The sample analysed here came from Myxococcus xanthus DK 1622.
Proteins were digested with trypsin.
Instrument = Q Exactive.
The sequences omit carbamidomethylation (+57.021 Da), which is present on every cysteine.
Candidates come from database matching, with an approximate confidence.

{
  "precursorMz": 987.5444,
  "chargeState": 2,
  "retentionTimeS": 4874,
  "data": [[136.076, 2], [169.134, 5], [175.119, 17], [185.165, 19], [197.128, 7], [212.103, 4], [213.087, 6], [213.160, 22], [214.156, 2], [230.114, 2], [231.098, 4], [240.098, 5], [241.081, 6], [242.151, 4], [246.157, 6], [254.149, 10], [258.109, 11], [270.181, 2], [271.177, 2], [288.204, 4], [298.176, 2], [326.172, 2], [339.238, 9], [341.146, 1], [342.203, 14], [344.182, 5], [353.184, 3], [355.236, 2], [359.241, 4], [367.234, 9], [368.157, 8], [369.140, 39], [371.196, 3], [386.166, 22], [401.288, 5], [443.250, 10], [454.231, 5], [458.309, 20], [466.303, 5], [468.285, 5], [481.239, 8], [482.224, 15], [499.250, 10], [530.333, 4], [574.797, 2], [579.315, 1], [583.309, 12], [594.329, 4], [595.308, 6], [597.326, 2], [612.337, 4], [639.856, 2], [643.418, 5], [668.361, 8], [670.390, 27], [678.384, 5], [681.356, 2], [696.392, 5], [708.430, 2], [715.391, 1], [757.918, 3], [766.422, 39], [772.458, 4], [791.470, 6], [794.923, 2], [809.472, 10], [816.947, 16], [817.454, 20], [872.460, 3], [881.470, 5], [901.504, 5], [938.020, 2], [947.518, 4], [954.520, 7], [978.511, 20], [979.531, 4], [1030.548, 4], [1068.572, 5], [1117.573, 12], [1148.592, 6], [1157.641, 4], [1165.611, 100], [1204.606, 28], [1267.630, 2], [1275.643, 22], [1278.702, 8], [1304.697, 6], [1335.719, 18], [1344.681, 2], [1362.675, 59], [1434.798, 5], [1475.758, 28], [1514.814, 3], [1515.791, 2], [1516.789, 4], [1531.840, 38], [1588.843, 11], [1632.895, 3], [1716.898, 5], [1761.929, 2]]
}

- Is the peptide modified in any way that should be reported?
  No, none.

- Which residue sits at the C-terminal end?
  R = arginine.

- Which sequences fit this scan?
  {"VLETPVGLPNHFPDVIAR": "99%"}

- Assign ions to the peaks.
  169.134,int(PV-CO)
175.119,y1
185.165,a2
197.128,int(PV)
212.103,int(PN)
213.087,int(PD)
213.160,b2
231.098,int(ET)
246.157,y2
254.149,int(PVG)
270.181,int(VGL)
298.176,int(TPV)
326.172,int(LET-H2O)
342.203,b3
344.182,int(LET)
359.241,y3
367.234,int(PVGL)
443.250,b4
458.309,y4
574.797,y10-NH3++
579.315,b11++
583.309,y10++
639.856,y11++
668.361,y12++
670.390,y6
678.384,b7-H2O
696.392,b7
757.918,y14-NH3++
766.422,y14++
791.470,b8-H2O
809.472,b8
816.947,y15++
817.454,y7
872.460,y16-H2O++
881.470,y16++
938.020,y17++
954.520,y8
1068.572,y9
1148.592,y10-NH3
1157.641,b11
1165.611,y10
1278.702,y11
1304.697,b12
1335.719,y12
1434.798,y13
1514.814,y14-NH3
1516.789,b14
1531.840,y14
1632.895,y15
1761.929,y16